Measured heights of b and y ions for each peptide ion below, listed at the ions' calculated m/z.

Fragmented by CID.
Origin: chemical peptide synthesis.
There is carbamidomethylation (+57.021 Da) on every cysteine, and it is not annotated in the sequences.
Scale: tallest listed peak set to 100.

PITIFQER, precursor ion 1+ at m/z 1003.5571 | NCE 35
304.162 4 y2
312.192 47 b3
425.276 42 b4
432.220 23 y3
572.344 55 b5
579.289 46 y4
692.373 50 y5
700.403 69 b6
793.420 53 y6
829.445 100 b7
906.504 24 y7

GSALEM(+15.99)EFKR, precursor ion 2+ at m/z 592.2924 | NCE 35
175.119 14 y1
216.098 10 b3
303.214 11 y2
329.182 9 b4
363.684 4 y5^2+
428.205 9 y6^2+
450.282 33 y3
458.225 11 b5
484.747 69 y7^2+
505.237 2 b9^2+
520.266 87 y8^2+
563.782 17 y9^2+
579.325 24 y4
605.260 2 b6
726.360 71 y5
734.303 8 b7
855.403 100 y6
881.371 11 b8
968.487 18 y7
1009.466 9 b9
1039.524 5 y8

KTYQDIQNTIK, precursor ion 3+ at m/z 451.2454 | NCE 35
130.602 1 y2^2+
147.113 3 y1
181.126 1 y3^2+
197.110 1 b3^2+
230.150 2 b2
238.147 1 y4^2+
260.197 1 y2
261.140 4 b4^2+
302.177 7 y5^2+
318.653 6 b5^2+
358.719 6 y6^2+
361.245 58 y3
375.195 24 b6^2+
393.213 1 b3
416.232 5 y7^2+
439.224 17 b7^2+
475.287 21 y4
480.261 1 y8^2+
496.246 1 b8^2+
521.272 5 b4
546.770 5 b9^2+
561.793 3 y9^2+
603.312 100 b10^2+
603.346 100 y5
612.317 4 y10^2+
636.299 42 b5
716.430 3 y6
749.383 6 b6
831.457 3 y7
877.441 1 b7
991.484 1 b8
1092.532 1 b9

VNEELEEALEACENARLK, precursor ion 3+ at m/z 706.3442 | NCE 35
214.119 2 b2
244.171 1 y4^2+
260.197 1 y2
301.193 1 y5^2+
343.161 2 b3
416.298 1 y3
445.729 1 y7^2+
472.204 2 b4
481.248 1 y8^2+
487.335 1 y4
545.769 2 y9^2+
585.288 2 b5
601.378 1 y5
602.311 4 y10^2+
637.830 4 y11^2+
714.330 1 b6
730.421 1 y6
766.872 39 y13^2+
823.414 51 y14^2+
843.373 1 b7
887.936 35 y15^2+
890.451 1 y7
914.410 1 b8
929.418 1 b16^2+
952.457 100 y16^2+
961.488 1 y8
985.960 1 b17^2+
1009.478 17 y17^2+
1027.494 1 b9
1090.531 1 y9
1156.537 1 b10
1203.615 1 y10
1227.574 1 b11
1274.652 1 y11
1403.695 1 y12
1516.647 1 b13

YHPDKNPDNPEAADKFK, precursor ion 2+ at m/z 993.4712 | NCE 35
294.181 4 y2
301.130 23 b2
398.182 6 b3
422.276 16 y3
453.240 1 y8^2+
484.217 1 b8^2+
513.209 25 b4
537.303 8 y4
541.239 1 b9^2+
608.340 6 y5
616.301 1 y11^2+
641.304 23 b5
654.286 2 b11^2+
673.323 1 y12^2+
679.377 27 y6
725.323 5 b13^2+
737.370 64 y13^2+
755.347 19 b6
782.837 8 b14^2+
808.420 6 y7
846.884 9 b15^2+
852.400 2 b7
905.473 51 y8
911.940 15 y16^2+
920.418 30 b16^2+
967.427 87 b8
1019.516 99 y9
1081.470 29 b9
1134.543 6 y10
1178.522 3 b10
1231.595 100 y11
1307.565 17 b11
1345.638 46 y12
1378.602 11 b12
1449.639 8 b13
1473.733 32 y13
1564.666 23 b14
1588.760 3 y14
1685.813 50 y15
1822.872 1 y16

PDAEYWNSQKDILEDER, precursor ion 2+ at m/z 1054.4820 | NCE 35
304.162 14 y2
413.167 5 b4
419.188 7 y3
509.264 1 y8^2+
548.231 12 y4
573.293 1 y9^2+
576.230 7 b5
610.273 1 b10^2+
616.810 1 y10^2+
661.315 19 y5
667.786 1 b11^2+
673.831 2 y11^2+
724.328 1 b12^2+
762.309 7 b6
766.871 5 y12^2+
774.399 36 y6
845.391 1 b14^2+
848.402 27 y13^2+
876.352 6 b7
889.426 33 y7
902.905 1 b15^2+
912.924 7 y14^2+
948.442 100 y15^2+
963.384 3 b8
967.426 1 b16^2+
1005.956 7 y16^2+
1017.521 20 y8
1091.443 4 b9
1145.580 9 y9
1219.538 8 b10
1232.612 31 y10
1334.565 19 b11
1346.655 37 y11
1447.649 12 b12
1532.734 30 y12
1560.733 7 b13
1689.776 6 b14
1695.797 9 y13
1804.802 31 b15
1824.840 1 y14
1895.877 1 y15
1933.845 4 b16